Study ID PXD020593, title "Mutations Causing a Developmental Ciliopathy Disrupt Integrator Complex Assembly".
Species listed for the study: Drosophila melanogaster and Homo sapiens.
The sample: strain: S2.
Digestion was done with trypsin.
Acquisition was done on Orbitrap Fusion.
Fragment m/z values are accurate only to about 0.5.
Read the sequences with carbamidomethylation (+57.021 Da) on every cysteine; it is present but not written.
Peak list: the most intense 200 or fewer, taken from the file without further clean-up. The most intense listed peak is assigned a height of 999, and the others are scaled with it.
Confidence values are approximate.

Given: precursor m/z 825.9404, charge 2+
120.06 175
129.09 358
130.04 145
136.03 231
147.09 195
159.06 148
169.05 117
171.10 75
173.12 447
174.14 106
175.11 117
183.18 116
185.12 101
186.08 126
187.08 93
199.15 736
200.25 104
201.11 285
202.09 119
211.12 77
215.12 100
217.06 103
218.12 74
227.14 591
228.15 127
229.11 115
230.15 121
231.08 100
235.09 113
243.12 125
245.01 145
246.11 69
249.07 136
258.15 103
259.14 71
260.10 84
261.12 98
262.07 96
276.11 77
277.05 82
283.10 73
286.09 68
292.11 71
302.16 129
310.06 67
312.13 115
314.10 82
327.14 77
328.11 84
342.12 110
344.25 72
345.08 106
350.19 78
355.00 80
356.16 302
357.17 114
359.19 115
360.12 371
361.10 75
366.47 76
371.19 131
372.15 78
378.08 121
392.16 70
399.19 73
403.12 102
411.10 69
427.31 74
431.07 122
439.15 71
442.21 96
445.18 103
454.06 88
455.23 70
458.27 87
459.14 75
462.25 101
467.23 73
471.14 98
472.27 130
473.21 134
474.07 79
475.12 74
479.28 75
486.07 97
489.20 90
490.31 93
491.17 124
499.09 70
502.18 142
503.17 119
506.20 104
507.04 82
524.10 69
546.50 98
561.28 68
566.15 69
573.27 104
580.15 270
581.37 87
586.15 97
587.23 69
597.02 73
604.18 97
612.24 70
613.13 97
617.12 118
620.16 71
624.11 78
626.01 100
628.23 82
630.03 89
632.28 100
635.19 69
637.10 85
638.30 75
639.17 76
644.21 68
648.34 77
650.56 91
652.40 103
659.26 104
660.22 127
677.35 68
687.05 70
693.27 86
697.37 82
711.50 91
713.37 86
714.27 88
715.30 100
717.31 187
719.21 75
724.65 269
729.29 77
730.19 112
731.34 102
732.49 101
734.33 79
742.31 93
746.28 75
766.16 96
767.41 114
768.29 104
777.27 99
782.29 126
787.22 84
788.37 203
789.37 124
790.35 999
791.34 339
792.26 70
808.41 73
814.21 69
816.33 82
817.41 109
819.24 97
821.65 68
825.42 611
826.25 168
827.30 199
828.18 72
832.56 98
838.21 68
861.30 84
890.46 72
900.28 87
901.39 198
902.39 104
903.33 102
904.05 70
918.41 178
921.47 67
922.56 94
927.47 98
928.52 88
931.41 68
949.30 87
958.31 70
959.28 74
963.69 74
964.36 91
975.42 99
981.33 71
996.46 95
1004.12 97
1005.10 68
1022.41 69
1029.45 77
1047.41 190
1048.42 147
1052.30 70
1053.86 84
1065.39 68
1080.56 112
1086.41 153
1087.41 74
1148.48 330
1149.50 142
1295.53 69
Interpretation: LIEFTEQPLGYAAAK
Estimated confidence: very strong, 99%
Modifications: none
Calculated monoisotopic mass: 1649.8665 Da
Mass error: -0.1 ppm
Share of listed intensity explained: 29%
Backbone bonds with an ion: 10 of 14
From protein: Negative elongation factor A (Nelf-A, Q86NP2)
Position in protein: 258-272
Precursor neutral mass: 1649.866 Da
Order not fixed by the main ion series: G10-Y11
Annotated peaks:
120.06,F immonium
129.09,y1-H2O+
136.03,Y immonium
147.09,y1+
199.15,a2+
227.14,b2+
328.11,a3+
342.12,y4-H2O+
356.16,b3+
360.12,y4+
361.10,y4+ iso1
503.17,b4+
506.20,y5-NH3+
580.15,y6+
586.15,b5-H2O+
604.18,b5+
693.27,y7+
715.30,b6-H2O+
790.35,y8+
791.34,y8+ iso1
861.30,b7+
901.39,y9-NH3+
902.39,y9-NH3+ iso1
918.41,y9+
958.31,b8+
1029.45,y10-H2O+
1047.41,y10+
1048.42,y10+ iso1
1148.48,y11+
1149.50,y11+ iso1
1295.53,y12+